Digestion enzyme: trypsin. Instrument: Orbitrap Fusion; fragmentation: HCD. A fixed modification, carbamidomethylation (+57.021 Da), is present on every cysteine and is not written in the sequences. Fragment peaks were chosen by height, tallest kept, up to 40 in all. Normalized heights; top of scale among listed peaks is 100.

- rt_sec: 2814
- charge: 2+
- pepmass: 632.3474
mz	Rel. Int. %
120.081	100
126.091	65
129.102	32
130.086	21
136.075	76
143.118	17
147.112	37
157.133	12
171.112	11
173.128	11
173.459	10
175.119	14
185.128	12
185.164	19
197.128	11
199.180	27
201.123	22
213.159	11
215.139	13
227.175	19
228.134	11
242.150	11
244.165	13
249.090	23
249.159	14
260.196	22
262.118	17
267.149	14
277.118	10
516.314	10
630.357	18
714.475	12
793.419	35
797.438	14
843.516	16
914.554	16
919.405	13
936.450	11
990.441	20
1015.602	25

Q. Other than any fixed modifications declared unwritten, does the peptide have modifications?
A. Yes; oxidation on M1.

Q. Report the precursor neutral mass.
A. Applying (m/z − 1.00728) × 2 yields 1262.680 Da.

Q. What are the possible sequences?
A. M(ox)TTAEIIEVIK
Confidence in the match: 0.99

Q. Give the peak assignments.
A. 129.102 [y1-H2O] | 130.086 [y1-NH3] | 147.112 [y1] | 249.090 [b2] | 260.196 [y2] | 714.475 [y6] | 843.516 [y7] | 914.554 [y8] | 1015.602 [y9]